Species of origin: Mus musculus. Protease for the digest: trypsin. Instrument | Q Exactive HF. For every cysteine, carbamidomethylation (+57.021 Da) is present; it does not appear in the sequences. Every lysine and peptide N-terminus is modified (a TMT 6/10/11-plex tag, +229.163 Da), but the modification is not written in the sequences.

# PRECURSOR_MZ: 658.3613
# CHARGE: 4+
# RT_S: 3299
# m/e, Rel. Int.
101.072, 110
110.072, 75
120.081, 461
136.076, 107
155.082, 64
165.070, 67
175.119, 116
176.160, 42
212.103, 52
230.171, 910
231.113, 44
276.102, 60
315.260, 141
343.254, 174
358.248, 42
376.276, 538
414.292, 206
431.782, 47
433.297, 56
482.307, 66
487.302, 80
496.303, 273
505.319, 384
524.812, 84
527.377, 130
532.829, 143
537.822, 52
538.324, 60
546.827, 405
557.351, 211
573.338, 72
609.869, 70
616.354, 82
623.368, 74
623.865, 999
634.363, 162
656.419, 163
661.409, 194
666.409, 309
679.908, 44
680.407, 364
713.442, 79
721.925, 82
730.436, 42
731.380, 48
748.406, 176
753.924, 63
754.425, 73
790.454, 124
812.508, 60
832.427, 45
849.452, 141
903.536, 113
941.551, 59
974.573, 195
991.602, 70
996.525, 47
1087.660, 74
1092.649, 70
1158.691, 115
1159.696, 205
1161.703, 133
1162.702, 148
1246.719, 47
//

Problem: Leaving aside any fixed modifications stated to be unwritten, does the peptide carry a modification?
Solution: Yes (oxidation on M9).

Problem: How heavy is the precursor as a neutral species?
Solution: Computed: 2629.416 Da. Method: (m/z − 1.00728) × 4.

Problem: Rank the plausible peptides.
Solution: QKFETPGIM(ox)QFTNEEK
Confidence in the match: confident, 99%

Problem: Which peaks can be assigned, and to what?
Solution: 623.865 is b_7²⁺ | 230.171 is intact tag | 376.276 is y_1 | 120.081 is immonium F | 546.827 is b_5²⁺ | 505.319 is y_2 | 680.407 is b_8²⁺ | 496.303 is b_4²⁺ | 974.573 is b_4-NH3 | 748.406 is y_4 | 634.363 is y_3 | 849.452 is y_5 | 101.072 is immonium Q | 616.354 is y_3-H2O | 754.425 is b_9²⁺+i | 991.602 is b_4 | 1092.649 is b_5 | 155.082 is internal-PG | 753.924 is b_9²⁺ | 276.102 is internal-M(ox)Q | 538.324 is b_5-H2O²⁺+i | 537.822 is b_5-H2O²⁺ | 731.380 is y_4-NH3 | 996.525 is y_6 | 1246.719 is b_7 | 431.782 is b_3²⁺ | 832.427 is y_5-NH3 | 358.248 is b_2²⁺

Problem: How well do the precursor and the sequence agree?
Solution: The calculated m/z equals 658.3580; accordingly, the error equals +5.0 ppm.

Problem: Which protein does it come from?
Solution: 2-oxoglutarate dehydrogenase complex component E1 (Ogdh, Q60597), residues 236 to 251.